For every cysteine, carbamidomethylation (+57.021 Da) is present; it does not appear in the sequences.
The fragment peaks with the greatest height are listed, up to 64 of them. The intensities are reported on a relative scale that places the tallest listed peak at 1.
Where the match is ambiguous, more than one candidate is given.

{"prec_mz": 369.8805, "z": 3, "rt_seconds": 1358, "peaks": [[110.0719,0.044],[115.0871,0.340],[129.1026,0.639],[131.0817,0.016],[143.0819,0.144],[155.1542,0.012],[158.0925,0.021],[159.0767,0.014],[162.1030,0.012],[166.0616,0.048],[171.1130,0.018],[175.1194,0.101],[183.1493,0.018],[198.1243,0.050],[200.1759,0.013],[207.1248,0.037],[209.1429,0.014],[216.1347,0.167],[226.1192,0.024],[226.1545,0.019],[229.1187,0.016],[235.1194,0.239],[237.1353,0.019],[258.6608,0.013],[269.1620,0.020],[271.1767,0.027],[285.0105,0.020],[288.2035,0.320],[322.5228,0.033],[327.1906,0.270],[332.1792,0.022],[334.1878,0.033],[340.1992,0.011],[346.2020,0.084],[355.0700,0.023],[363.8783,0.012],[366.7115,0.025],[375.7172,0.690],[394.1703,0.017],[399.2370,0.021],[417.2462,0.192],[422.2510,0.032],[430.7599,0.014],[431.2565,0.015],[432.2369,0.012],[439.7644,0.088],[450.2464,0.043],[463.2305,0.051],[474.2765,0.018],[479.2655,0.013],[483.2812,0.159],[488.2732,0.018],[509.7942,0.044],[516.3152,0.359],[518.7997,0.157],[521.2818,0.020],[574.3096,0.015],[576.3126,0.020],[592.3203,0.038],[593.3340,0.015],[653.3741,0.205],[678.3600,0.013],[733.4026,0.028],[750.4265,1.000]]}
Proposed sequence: AASKPHVEIR
Match probability: 99%
Runners-up: none close
Mods: none; Molecular formula: C48H82N16O14; Intensity explained: 84%; Bond coverage: 9 of 9; Measured neutral mass: 1106.620 Da; Order not shown by the fragments: none
Fragment ions:
y6+ 750.43
y6++ 375.72
y4+ 516.32
a2+ 115.09
y2+ 288.20
y5++ 327.19
int(PH) 235.12
y5+ 653.37
y3+ 417.25
int(SK) 216.13
y8++ 483.28
y9++ 518.80
b2+ 143.08
y1+ 175.12
y7++ 439.76
b7++ 346.20
int(PHVE) 463.23
int(SK-H2O) 198.12
immonium H 110.07
y9-H2O++ 509.79
int(SKPH) 450.25
b6+ 592.32
int(PH-CO) 207.12
y8+++ 322.52
int(PHV) 334.19
y6-NH3+ 733.40
y2-NH3+ 271.18
y6-H2O++ 366.71
y3-H2O+ 399.24
y1-NH3+ 158.09
int(PHVEI) 576.31
int(HV) 237.14
int(KP) 226.15
y8-H2O++ 474.28
int(AS-CO) 131.08
int(VE) 229.12
b6-H2O+ 574.31
int(AS) 159.08
y7-H2O++ 430.76
int(HVEI) 479.27
y4++ 258.66
prec-H2O+++ 363.88
b4-H2O+ 340.20

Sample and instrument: The sample derives from Homo sapiens. Fragmentation = HCD.